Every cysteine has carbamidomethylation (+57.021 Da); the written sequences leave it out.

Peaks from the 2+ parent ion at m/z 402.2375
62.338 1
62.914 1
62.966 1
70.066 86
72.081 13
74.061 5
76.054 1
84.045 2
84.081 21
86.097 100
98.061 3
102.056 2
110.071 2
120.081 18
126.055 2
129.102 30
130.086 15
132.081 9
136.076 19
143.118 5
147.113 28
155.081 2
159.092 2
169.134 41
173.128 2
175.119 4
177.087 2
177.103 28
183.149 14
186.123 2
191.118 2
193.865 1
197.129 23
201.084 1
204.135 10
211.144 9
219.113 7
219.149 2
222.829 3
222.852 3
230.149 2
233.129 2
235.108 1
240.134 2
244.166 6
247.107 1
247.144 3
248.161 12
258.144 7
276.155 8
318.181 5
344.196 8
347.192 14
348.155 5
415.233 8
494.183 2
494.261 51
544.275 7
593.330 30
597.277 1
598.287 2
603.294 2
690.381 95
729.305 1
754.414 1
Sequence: LPVFAEK
Reliability: near certain
Modifications: none
Chemical formula: C39H62N8O10
Backbone bonds with an ion: 6 of 6
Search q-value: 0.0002
Specificity: one end was not made by the enzyme
Residues whose order the peaks leave open: none
Fragment matches:
86.097	immonium L/I
690.381	y6
70.066	immonium P
494.261	y4
169.134	internal-PV-CO
593.330	y5
129.102	y1-H2O
147.113	y1
197.129	internal-PV
84.081	immonium K-NH3
120.081	immonium F
130.086	y1-NH3
347.192	y3
183.149	a2
72.081	immonium V
211.144	b2
344.196	internal-PVF
276.155	y2
415.233	internal-PVFA
258.144	y2-H2O
219.113	internal-FA
544.275	internal-PVFAE
348.155	internal-FAE
318.181	internal-VFA
247.144	internal-VF
191.118	internal-FA-CO
102.056	immonium E
219.149	internal-VF-CO
84.045	immonium E-H2O

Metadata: Taxon: Verticillium dahliae JR2. Recorded for this sample: strain: JR2; material: mycelium; medium: simulated xylem medium; time: 2 days; extract: GFP pull-down eluate. Digested with trypsin. Recorded on Q Exactive HF. Peaks come from MaxQuant's processed lists, in which most multiply charged fragments are given as 1+.